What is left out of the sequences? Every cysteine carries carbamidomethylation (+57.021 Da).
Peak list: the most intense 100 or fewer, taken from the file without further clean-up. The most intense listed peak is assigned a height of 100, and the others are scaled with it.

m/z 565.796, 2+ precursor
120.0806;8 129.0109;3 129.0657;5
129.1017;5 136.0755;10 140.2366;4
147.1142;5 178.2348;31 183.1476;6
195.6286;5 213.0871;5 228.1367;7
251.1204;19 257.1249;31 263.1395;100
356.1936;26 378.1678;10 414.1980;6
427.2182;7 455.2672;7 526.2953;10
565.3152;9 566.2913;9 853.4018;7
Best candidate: GAQVVAINDPF
Posterior probability: 99%
Molecular formula: C51H79N13O16; Monoisotopic mass: 1129.5768 Da; Intensity explained: 64%; Precursor neutral mass: 1129.577 Da
Fragment ions:
imm F: 120.08
b2: 129.07
int DP: 213.09
int QV: 228.14
b3: 257.12
y2: 263.14
b4: 356.19
y3: 378.17
int AIND: 414.20
b5: 455.27
b6: 526.30

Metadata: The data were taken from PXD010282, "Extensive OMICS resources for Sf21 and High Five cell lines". Species listed for the study: Spodoptera frugiperda and Trichoplusia ni. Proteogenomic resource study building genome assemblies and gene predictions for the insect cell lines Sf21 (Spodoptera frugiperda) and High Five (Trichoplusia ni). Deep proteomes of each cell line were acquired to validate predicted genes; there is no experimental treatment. Recorded for this sample: strain: High Five; material: cells; extract: tryptic peptides, high pH reversed-phase prefractionated; method: MaxQuant Andromeda peak list, HCD FTMS. Digestion: trypsin. Fragment peaks have been charge-reduced to 1+ wherever their charge could be determined.